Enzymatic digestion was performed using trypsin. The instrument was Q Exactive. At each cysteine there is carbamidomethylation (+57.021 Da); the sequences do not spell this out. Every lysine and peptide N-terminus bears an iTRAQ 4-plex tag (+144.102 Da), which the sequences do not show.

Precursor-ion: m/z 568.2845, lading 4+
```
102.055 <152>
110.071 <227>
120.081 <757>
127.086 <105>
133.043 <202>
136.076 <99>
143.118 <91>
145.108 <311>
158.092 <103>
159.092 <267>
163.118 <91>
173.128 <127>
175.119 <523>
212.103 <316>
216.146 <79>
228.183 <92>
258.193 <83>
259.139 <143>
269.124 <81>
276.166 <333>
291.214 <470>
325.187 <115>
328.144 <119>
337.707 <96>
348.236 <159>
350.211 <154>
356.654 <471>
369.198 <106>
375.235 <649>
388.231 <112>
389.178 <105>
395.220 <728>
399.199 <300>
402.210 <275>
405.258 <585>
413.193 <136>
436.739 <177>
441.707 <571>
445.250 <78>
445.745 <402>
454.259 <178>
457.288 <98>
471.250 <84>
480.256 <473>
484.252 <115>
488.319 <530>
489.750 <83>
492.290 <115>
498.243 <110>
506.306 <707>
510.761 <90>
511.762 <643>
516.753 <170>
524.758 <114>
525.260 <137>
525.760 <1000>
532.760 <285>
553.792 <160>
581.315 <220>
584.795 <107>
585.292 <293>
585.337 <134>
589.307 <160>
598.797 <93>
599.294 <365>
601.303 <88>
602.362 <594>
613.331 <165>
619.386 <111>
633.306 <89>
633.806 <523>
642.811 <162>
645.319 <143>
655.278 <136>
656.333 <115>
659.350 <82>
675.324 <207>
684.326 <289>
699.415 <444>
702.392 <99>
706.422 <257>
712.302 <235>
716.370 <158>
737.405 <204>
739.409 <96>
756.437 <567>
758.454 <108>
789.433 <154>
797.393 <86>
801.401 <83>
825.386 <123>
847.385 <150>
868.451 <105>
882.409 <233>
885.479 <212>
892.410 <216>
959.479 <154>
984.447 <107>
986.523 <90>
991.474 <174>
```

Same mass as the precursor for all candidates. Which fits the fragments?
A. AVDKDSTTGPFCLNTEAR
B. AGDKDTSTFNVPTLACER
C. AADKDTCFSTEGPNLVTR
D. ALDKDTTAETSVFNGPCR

Option C, AADKDTCFSTEGPNLVTR. The number of matched b and y ions is 4 for A, 3 for B, 19 for C and 2 for D.

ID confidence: strong
Peak identities:
immonium E 102.06
immonium F 120.08
immonium C(cam) 133.04
whole tag 145.11
y1-NH3+ 158.09
y1+ 175.12
int(PN) 212.10
b1+ 216.15
y2-NH3+ 259.14
int(GPN) 269.12
y2+ 276.17
int(PNL) 325.19
b4++ 337.71
y6++ 350.21
y3+ 375.24
int(DK) 388.23
b5++ 395.22
b3+ 402.21
b6-H2O++ 436.74
b6++ 445.75
y4+ 488.32
b7-H2O++ 516.75
b7++ 525.76
y5-NH3+ 585.34
b8++ 599.29
y5+ 602.36
b9-H2O++ 633.81
b9++ 642.81
b10-H2O++ 684.33
y6+ 699.42
y7-NH3+ 739.41
y7+ 756.44
b5+ 789.43
y8-NH3+ 868.45
y8+ 885.48
y9+ 986.52